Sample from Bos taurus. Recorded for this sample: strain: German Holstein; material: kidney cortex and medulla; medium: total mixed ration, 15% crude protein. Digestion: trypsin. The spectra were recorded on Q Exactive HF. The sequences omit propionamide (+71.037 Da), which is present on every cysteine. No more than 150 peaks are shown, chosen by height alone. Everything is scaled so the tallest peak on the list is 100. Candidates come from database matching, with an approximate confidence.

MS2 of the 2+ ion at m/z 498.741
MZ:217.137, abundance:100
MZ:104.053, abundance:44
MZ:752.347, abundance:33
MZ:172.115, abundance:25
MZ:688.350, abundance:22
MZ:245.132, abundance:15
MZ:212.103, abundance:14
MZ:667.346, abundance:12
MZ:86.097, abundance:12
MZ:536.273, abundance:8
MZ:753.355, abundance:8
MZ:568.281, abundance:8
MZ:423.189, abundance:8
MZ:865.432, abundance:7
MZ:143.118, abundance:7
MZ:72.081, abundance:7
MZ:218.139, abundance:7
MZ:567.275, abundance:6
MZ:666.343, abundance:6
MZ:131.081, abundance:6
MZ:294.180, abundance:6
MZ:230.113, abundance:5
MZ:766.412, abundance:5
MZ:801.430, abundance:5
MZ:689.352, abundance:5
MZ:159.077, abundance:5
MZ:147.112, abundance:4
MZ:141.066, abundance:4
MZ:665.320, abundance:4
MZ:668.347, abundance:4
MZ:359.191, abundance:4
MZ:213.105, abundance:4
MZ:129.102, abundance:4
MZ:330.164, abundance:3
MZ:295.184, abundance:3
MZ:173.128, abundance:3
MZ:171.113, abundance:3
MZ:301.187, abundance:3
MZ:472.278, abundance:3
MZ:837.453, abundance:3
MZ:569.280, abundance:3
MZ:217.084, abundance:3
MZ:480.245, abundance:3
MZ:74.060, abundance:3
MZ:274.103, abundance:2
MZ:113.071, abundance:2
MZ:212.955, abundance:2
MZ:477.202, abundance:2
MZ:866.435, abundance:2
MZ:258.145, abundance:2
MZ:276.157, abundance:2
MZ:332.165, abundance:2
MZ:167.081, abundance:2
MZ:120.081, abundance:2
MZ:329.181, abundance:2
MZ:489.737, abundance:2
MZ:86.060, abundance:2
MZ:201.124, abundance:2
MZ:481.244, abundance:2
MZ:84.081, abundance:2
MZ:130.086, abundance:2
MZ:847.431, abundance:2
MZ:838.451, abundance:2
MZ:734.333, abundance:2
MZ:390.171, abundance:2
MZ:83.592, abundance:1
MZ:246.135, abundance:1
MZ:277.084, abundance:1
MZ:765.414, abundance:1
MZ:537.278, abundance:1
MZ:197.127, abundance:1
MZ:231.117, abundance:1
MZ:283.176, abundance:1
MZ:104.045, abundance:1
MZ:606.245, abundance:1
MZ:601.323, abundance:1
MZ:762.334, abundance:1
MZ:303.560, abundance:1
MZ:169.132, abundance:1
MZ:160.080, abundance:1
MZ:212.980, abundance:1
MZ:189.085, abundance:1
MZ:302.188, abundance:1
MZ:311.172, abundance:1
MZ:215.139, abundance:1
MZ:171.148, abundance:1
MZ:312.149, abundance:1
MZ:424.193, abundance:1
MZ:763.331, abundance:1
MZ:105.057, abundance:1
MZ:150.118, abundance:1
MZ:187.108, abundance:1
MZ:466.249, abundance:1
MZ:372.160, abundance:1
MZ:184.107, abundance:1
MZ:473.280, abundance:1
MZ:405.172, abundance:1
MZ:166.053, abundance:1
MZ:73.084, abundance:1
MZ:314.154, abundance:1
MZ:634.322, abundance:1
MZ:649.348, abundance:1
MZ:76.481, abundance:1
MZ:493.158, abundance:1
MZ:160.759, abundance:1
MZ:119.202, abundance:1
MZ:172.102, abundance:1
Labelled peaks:
ion	m/z
y1	147.112
y2	276.157
y3	423.189
y4	536.273
y5	665.320
y6	752.347
y7	865.432
b2	245.132
b3	332.165
y1-18	129.102
y1-17	130.086
y2-18	258.145
y3-64	359.191
y4-64	472.278
y6-64	688.350
y6-18	734.333
y7-64	801.430
y7-18	847.431
b3-18	314.154
a2	217.137
precursor-18^2+	489.737
int LS-28	173.128
int SE-28	189.085
int LS	201.124
int SE	217.084
int M[Oxidation]E	277.084
int LSE	330.164
int EIM[Oxidation]-18	372.160
int EIM[Oxidation]	390.171
int SEIM[Oxidation]	477.202
imm K-17	84.081
imm L/I	86.097
imm M	104.053
imm M isotope	105.057
a2 isotope	218.139
b2 isotope	246.135
y3 isotope	424.193
y4-64 isotope	473.280
y4 isotope	537.278
y6-64 isotope	689.352
y6 isotope	753.355
y7 isotope	866.435
Candidate: MLSEIM[Oxidation]EK
Match probability: 99%
Molecular formula: C41H73N9O15S2
Bonds covered: 7 of 7
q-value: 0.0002
Protein's organism: Bos taurus
Probably co-isolated: GTAVVSGEFK, 2+, precursor 497.76. Ions: b2 159.077, b3 230.113, y2 294.180, b4 329.181, y4 480.245, y5 567.275, y6 666.343, y7 765.414